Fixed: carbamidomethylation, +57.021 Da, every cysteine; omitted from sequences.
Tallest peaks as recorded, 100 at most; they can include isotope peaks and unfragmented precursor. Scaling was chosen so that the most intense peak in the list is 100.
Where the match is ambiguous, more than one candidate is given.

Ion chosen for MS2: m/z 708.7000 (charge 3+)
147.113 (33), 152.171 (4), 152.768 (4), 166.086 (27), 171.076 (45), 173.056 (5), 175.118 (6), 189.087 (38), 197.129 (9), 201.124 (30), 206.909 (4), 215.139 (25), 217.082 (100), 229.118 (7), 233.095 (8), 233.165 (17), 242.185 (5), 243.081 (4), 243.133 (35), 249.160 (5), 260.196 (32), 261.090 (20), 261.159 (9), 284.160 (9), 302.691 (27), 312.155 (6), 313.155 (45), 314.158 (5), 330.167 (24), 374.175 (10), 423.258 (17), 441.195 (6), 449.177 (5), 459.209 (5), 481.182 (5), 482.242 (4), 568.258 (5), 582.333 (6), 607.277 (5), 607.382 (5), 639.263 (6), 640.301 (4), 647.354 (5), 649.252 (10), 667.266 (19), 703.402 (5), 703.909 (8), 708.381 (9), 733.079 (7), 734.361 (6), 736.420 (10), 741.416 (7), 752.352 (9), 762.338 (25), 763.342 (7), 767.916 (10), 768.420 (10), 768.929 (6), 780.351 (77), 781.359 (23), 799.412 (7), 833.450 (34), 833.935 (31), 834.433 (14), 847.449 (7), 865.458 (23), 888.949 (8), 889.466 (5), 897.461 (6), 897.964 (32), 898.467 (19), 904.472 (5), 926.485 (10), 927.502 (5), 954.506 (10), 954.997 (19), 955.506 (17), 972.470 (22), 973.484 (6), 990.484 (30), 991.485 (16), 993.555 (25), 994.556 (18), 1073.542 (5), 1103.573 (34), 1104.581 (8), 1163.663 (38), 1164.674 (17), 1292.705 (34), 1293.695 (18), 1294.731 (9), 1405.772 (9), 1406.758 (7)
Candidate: TDLEMQ(deam)IEGLKEELAYLK (prob. 0.98)
PTMs: deamidation on Q6
Monoisotopic mass: 2123.0708 Da
Error: +3.5 ppm
Matched intensity: 50%
Bonds covered: 14 of 17
Organism: Homo sapiens
Peak labels: b2 (217.082), y10 (1163.663), a2 (189.087), int LE (243.133), y14^2+ (833.450), y11 (1292.705), y1 (147.113), y2 (260.196), y15^2+ (897.964), int DL-CO (201.124), int LE-CO (215.139), y8 (993.555), b3 (330.167), y7 (865.458), int EM (261.090), y15^2+ 13C (898.467), y8 13C (994.556), y10 13C (1164.674), y3 (423.258), y16^2+ (954.506), y13^2+ 13C (768.420), int LEM (374.175), y6 (736.420), y13^2+ (767.916), y12 (1405.772), int EM-CO (233.095), y15-H2O^2+ (888.949), y12^2+ 13C (703.909), int DL (229.118), y7-H2O (847.449), b4-H2O (441.195), b3-H2O (312.155), y10^2+ (582.333), y15-NH3^2+ (889.466), y12^2+ (703.402), y5 (607.382), y2-H2O (242.185), b4 (459.209), int EM-H2O (243.081)

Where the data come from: The sample derives from Homo sapiens. Sample conditions: strain: OVISE; material: cultured cells; genotype: ARID1A mutant with tet-inducible wild-type ARID1A; treatment: doxycycline (ARID1A induction); dose: 1 µg/ml; time: 96 h; medium: RPMI 1640 with 10% fetal calf serum. Digested with trypsin. Peptide fragmentation: HCD.